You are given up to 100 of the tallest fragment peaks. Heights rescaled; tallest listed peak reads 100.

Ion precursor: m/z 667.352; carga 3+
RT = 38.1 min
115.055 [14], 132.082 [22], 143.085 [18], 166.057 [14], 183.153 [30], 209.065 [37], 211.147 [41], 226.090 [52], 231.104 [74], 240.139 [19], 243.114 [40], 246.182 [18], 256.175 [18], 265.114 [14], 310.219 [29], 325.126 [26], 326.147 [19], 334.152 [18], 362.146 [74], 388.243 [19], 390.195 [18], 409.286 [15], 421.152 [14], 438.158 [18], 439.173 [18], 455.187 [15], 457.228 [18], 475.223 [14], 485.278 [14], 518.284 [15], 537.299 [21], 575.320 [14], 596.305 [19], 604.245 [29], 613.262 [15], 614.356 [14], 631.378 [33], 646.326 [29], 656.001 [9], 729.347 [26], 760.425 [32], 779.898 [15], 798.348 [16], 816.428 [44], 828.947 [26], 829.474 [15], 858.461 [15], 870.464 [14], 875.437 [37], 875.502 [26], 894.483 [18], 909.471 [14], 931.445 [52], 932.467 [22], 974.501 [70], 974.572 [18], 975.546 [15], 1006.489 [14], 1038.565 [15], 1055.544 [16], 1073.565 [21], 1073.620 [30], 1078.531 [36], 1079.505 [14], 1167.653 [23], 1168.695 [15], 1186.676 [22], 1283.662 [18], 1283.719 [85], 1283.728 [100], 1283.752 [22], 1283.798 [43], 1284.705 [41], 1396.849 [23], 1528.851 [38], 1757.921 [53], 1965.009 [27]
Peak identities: y2 +KV at 246.182, y5 +KQE at 631.378, y6 +E at 760.425, y7 +D at 875.437, y8 +V at 974.501, y9 +V at 1073.565, y9^2 at 537.299, y10 +L at 1186.676, y11 +P at 1283.719, y12 +L at 1396.849, y14^2 +EM at 828.947, y15 +T at 1757.921, b2 +NQ at 243.114, b5 +TEM at 604.245, y4-H2O at 485.278, y5-NH3 at 614.356, y9-H2O at 1055.544, y10-H2O at 1168.695, y15-H2O^2 at 870.464, b2-NH3 at 226.090, b3-H2O at 326.147, b4-H2O at 455.187, b8-H2O at 909.471, int(PLVV) at 409.286, int(TEML) at 475.223
Call: NQTEMLPLVVDEKQEKV
ID confidence: low
Other contenders: NQTEMIPLVVDEKQEKV (low)
These differ only by I and L, which have the same mass.
Precursor neutral mass: 1999.034 Da

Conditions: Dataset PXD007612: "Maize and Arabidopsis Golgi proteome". The study covers Arabidopsis thaliana and Zea mays. Digestion enzyme: trypsin. Measured on TripleTOF 5600.